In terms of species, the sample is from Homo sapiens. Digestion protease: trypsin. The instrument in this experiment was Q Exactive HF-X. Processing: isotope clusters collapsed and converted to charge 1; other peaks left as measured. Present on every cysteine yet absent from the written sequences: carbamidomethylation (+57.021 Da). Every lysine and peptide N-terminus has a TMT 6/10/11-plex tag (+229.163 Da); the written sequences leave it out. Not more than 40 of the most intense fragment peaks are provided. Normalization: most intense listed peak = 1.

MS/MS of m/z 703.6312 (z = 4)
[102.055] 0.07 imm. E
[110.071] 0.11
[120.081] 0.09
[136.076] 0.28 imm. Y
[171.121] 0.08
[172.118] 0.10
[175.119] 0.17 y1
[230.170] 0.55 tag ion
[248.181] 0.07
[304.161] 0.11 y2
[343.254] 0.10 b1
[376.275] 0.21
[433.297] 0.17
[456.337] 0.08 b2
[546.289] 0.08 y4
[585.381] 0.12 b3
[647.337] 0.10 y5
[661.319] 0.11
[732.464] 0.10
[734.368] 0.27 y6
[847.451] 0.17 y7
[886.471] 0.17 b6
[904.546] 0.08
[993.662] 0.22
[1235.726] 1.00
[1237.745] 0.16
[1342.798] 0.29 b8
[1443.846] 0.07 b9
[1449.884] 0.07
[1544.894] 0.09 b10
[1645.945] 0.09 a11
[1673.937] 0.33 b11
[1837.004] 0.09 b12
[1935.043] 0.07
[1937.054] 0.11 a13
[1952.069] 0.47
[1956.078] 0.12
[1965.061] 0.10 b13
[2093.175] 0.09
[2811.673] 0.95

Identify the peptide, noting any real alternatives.
LLEGEDVKTTEYQLSTLEER
Certainty: very high

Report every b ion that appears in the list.
b1, b2, b3, b6, b8, b9, b10, b11, b12 and b13.

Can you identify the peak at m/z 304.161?
m/z 304.161, ion y2, the last 2 residues (ER), charge 1+.

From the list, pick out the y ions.
y1, y2, y4, y5, y6 and y7.

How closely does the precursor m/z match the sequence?
The computed m/z is 703.6312; the error is therefore +0.1 ppm.